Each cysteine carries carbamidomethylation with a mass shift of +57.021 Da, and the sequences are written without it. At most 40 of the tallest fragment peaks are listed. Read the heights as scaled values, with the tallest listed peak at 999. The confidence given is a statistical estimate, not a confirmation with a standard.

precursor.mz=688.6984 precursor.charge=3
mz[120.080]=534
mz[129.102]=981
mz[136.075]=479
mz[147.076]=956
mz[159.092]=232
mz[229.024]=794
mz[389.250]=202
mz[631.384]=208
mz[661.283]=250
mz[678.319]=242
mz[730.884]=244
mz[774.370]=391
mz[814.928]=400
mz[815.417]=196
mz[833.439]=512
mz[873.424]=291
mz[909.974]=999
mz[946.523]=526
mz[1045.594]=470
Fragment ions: y2 = 147.076; b3 = 389.250; b5 = 631.384; b7 = 833.439; b8 = 946.523; b9 = 1045.594; b16^2 = 909.974; b7-18 = 815.417; imm F = 120.080
Top candidate: KLFEISDIVIKDSNTDVGA (good)
PTMs: none
Calculated mass: 2063.0787 Da
Mass error: -2.6 ppm
Matched intensity: 52%
Bonds covered: 7 of 18
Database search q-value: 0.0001
Protein match: Phenylalanine--tRNA ligase beta subunit (FARSB, Q9NSD9)
Residues: 473-491
Measured neutral mass: 2063.073 Da

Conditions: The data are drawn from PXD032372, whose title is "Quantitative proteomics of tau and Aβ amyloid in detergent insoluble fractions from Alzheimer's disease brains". This sample is of Homo sapiens origin. Recorded for this sample: material: frontal cortex; clinical group: Alzheimer's disease. The proteins underwent Lys-N digestion. Measured on Orbitrap Eclipse (HCD).